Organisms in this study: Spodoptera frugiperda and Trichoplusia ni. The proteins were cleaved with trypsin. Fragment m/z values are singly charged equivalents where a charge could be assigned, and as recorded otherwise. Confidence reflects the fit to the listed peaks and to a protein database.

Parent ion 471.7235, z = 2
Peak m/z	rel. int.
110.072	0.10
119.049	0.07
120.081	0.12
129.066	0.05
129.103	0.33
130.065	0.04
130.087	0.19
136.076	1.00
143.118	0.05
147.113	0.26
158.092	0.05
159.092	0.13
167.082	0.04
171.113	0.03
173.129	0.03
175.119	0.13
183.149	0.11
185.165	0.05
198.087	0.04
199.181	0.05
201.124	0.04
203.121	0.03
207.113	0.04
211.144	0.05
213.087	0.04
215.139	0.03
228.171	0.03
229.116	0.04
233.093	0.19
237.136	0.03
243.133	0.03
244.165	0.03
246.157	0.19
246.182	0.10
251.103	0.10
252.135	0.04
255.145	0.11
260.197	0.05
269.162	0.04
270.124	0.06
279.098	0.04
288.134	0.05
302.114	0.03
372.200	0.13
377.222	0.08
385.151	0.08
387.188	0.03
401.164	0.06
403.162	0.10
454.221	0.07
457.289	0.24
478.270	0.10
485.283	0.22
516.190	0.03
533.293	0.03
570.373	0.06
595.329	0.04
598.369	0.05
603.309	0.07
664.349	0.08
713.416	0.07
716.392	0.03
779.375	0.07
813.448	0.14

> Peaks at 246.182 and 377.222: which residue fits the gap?
Peak-to-peak difference 131.040; matches methionine (M), residue mass 131.040.

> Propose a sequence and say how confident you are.
1) YDWTMVK: firm, 99%

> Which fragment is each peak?
y1-H2O = 129.103, y1-NH3 = 130.087, immonium Y = 136.076, y1 = 147.113, immonium W = 159.092, y2-H2O = 228.171, y2 = 246.182, a2 = 251.103, b2 = 279.098, y3 = 377.222, internal-DWT-H2O = 385.151, internal-DWT = 403.162, y4 = 478.270, y5 = 664.349, y6 = 779.375

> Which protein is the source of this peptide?
NADH dehydrogenase [ubiquinone] 1 alpha subcomplex subunit 11 (LOC118265937, A0A2H1WS21, Spodoptera frugiperda), residues 151 to 157.

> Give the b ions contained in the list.
b2.